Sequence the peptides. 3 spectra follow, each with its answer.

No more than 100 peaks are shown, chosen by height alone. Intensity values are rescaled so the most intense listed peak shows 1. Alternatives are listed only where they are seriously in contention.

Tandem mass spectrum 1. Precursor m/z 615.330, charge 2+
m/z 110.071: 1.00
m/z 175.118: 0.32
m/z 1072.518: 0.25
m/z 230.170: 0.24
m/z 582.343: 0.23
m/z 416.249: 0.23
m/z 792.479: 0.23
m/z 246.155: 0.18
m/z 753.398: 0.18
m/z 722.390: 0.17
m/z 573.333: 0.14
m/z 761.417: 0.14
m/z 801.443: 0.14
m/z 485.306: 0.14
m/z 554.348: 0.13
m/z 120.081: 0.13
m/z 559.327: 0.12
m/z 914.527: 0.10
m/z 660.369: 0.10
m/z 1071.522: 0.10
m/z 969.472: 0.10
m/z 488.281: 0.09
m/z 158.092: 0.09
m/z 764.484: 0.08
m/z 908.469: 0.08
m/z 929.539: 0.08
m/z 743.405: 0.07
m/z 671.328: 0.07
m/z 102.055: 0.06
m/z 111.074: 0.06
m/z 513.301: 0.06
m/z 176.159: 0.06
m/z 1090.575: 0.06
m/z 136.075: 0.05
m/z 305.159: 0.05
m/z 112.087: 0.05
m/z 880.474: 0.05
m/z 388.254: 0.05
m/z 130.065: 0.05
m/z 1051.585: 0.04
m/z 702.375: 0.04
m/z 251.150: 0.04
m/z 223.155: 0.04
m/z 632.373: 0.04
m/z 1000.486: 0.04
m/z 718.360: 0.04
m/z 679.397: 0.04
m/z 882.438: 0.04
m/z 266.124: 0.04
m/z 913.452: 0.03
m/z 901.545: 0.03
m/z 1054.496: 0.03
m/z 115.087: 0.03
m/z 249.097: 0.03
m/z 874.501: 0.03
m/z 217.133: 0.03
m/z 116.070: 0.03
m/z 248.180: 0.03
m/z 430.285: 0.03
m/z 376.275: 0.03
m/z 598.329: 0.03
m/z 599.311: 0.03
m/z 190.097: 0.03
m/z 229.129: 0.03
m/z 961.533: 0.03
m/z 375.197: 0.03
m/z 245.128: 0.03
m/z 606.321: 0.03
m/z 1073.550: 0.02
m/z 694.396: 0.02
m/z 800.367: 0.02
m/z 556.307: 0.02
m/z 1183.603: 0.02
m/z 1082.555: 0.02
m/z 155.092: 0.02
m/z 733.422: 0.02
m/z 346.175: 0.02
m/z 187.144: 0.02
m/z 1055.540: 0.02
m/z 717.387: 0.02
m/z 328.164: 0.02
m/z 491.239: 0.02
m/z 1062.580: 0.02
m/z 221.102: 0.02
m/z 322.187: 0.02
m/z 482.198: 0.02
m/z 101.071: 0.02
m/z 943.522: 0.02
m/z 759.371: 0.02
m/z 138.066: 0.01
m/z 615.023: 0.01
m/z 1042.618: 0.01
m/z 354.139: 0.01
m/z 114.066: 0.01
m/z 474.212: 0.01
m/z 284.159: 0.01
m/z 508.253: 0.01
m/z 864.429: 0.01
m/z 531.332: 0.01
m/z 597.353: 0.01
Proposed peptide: (tmt)-SIEYWFR
Estimated confidence: 98%
Backbone bonds with an ion: 6 of 6; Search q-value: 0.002
Assigned peaks: imm. E 102.055 | imm. R-NH3 112.087 | imm. F 120.081 | imm. Y 136.075 | y1-NH3 158.092 | y1 175.118 | cleaved tag 230.170 | y2-NH3 305.159 | y2 322.187 | b2 430.285 | y3-NH3 491.239 | a3 531.332 | b3 559.327 | prec-H2O++ 606.321 | y4 671.328 | a4 694.396 | b4 722.390 | y5 800.367 | a5 880.474 | b5 908.469 | y6 913.452 | b6 1055.540

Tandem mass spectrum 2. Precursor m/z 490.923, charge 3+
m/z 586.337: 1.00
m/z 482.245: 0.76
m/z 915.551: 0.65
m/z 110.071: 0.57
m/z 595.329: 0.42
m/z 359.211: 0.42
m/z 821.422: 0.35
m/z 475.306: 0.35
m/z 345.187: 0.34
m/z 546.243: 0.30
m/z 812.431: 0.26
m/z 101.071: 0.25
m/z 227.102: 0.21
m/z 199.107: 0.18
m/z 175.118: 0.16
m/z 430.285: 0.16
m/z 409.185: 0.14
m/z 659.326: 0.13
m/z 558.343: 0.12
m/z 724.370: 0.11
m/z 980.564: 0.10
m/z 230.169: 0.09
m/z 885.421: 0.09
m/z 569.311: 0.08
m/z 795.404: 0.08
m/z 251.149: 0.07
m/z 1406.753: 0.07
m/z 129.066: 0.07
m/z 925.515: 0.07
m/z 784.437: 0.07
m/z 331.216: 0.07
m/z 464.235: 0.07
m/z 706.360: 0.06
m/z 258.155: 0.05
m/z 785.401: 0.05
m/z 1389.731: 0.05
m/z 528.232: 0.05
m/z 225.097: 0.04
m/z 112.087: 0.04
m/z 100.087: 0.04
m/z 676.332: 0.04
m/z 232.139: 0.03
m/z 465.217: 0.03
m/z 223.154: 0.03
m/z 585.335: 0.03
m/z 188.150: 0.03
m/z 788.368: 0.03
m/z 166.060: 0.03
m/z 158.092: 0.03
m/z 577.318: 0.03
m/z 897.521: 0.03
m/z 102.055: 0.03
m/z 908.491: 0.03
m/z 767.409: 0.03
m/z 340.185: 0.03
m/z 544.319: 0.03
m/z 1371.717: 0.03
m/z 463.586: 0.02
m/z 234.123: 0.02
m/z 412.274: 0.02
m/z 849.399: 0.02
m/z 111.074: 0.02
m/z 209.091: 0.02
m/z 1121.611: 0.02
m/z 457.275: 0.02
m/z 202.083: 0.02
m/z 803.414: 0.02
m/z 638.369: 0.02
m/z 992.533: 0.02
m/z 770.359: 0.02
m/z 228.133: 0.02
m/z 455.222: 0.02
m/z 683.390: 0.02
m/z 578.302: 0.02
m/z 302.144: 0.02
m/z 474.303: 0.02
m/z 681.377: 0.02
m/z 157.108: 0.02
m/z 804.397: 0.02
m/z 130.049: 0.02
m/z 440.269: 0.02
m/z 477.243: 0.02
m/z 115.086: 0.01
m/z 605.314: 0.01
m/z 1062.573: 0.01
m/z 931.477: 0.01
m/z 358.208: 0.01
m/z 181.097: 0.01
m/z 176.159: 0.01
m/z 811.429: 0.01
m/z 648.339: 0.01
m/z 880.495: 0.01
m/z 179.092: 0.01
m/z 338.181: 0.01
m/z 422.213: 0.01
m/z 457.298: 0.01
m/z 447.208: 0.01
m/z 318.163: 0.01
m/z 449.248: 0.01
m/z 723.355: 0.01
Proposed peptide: (tmt)-EVQPELHSM(ox)R
Estimated confidence: 99%
Backbone bonds with an ion: 7 of 9; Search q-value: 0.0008
Assigned peaks: imm. Q 101.071 | imm. E 102.055 | imm. H 110.071 | imm. H 13C 111.074 | imm. R-NH3 112.087 | y1-H2O 157.108 | y1-NH3 158.092 | y1 175.118 | int. PE-CO 199.107 | int. PE-H2O 209.091 | int. LH-CO 223.154 | int. HS 225.097 | int. PE 227.102 | int. VQ 228.133 | cleaved tag 230.169 | int. LH 251.149 | y2-CH4SO 258.155 | a1 331.216 | int. LHS 338.181 | int. PEL 340.185 | y3-CH4SO 345.187 | b1 359.211 | y3 409.185 | a2 430.285 | b2-H2O 440.269 | int. PELH 477.243 | y4-CH4SO 482.245 | y4-H2O 528.232 | y4 546.243 | a3 558.343 | b3-NH3 569.311 | b3 586.337 | y5-CH4SO 595.329 | y5 659.326 | b4 683.390 | y6-CH4SO 724.370 | y6-H2O 770.359 | a5 784.437 | y6 788.368 | b5-NH3 795.404 | b5 812.431 | y7-CH4SO 821.422 | y7 885.421 | a6 897.521 | b6-NH3 908.491 | b6 925.515 | b7 1062.573

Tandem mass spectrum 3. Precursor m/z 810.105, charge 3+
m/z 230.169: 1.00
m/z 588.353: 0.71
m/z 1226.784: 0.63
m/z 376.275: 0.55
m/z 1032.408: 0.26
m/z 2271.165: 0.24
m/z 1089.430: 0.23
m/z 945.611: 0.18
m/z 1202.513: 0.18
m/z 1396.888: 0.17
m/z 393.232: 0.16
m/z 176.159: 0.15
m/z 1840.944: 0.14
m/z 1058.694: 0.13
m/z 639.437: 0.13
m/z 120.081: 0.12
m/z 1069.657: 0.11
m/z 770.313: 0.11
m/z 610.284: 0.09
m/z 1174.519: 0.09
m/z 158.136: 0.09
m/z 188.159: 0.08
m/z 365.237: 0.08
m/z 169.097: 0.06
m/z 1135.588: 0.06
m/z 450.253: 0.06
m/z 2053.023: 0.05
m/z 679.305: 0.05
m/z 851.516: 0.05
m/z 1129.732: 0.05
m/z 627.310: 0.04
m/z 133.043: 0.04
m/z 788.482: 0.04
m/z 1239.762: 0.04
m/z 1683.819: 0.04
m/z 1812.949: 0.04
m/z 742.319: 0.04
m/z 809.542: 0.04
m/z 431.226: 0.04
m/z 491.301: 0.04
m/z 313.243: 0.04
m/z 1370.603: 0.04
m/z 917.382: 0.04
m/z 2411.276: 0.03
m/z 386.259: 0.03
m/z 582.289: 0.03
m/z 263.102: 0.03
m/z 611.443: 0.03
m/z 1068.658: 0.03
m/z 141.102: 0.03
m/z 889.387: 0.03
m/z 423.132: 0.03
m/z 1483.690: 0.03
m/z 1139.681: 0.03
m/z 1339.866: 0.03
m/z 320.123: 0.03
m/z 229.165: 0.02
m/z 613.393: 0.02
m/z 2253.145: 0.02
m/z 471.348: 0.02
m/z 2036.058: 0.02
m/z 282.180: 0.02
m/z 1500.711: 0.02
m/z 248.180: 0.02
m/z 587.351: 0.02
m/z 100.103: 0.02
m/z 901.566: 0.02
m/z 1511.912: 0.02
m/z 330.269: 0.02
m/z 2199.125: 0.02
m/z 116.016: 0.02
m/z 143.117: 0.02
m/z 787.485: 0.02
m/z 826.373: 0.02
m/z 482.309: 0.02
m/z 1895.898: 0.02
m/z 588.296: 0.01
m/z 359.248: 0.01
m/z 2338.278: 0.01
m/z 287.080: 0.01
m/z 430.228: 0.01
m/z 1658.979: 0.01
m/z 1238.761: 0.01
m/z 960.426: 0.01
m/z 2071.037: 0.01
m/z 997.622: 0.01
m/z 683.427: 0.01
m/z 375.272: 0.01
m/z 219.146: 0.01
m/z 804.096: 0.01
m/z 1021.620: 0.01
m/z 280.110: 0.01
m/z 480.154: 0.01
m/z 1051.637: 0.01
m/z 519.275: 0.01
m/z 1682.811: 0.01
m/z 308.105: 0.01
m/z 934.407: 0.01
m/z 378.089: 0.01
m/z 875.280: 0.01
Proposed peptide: (tmt)-YGC(cam)C(cam)FDGLPALK(tmt)PDK(tmt)
Estimated confidence: 99%
Backbone bonds with an ion: 14 of 14; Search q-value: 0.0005
Assigned peaks: imm. F 120.081 | imm. C(cam) 133.043 | int. PA-CO 141.102 | int. PA 169.097 | cleaved tag 230.169 | int. FD 263.102 | int. C(cam)F-CO 280.110 | int. LPA 282.180 | int. C(cam)F 308.105 | int. FDG 320.123 | y1-NH3 359.248 | a1 365.237 | y1 376.275 | int. GC(cam)C(cam) 378.089 | b1 393.232 | int. C(cam)FD 423.132 | b2 450.253 | int. LK(tmt) 471.348 | int. C(cam)FDG 480.154 | y2 491.301 | a3 582.289 | y3 588.353 | b3 610.284 | int. PALK(tmt) 639.437 | int. LK(tmt)PD 683.427 | a4 742.319 | b4 770.313 | prec-H2O+++ 804.096 | int. PALK(tmt)PD 851.516 | a5 889.387 | b5 917.382 | y4 945.611 | b6 1032.408 | y5 1058.694 | b7 1089.430 | y6 1129.732 | a8 1174.519 | b8 1202.513 | y7 1226.784 | y8 1339.866 | b10 1370.603 | y9 1396.888 | b11 1483.690 | y10 1511.912 | y11 1658.979 | a12 1812.949 | b12 1840.944 | y14 2036.058 | b14 2053.023

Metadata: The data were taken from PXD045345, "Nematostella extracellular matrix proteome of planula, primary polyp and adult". Taxonomy: Nematostella vectensis. enzyme=trypsin. Instrument: Q Exactive.